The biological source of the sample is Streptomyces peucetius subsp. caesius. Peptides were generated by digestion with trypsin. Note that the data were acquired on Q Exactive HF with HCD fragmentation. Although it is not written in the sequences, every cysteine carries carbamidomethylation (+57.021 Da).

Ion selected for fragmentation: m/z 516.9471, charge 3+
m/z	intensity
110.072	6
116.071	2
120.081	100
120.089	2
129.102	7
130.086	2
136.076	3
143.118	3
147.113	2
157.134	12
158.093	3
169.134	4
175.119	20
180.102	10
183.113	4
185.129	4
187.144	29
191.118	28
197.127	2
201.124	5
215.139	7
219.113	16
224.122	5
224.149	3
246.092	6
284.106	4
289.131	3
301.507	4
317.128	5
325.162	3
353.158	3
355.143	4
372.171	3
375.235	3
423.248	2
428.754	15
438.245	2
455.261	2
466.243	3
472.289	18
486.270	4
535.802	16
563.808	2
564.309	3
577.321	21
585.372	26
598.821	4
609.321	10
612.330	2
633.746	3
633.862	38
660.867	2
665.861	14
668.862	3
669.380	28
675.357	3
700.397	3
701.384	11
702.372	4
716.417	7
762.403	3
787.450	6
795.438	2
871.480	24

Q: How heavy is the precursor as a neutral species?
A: Result 1547.819 Da; calc: (m/z − 1.00728) × 3.

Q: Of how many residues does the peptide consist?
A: 13 residues.

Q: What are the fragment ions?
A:
120.081,immonium F
157.134,int. AL-CO
158.093,y1-NH3
175.119,y1
183.113,int. TV-H2O
185.129,int. AL
191.118,a2
201.124,int. TV
219.113,b2
375.235,y3
428.754,y7 2+
455.261,y4-NH3
466.243,b8-NH3 2+
472.289,y4
486.270,y8 2+
535.802,y9 2+
577.321,y10-CH4SO 2+
609.321,y10 2+
633.862,y11-CH4SO 2+
665.861,y11 2+
669.380,y12-CH4SO 2+
700.397,y6
701.384,y12 2+

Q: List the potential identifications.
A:
  FALM[+15.9949]VDRVEPTVR (0.99)
Likely co-fragmented peptide: GGMAMPITVR, charge 2, m/z 516.77; its peaks: b3 246.092, b4 317.128, y5 585.372, y6 716.417, y7 787.450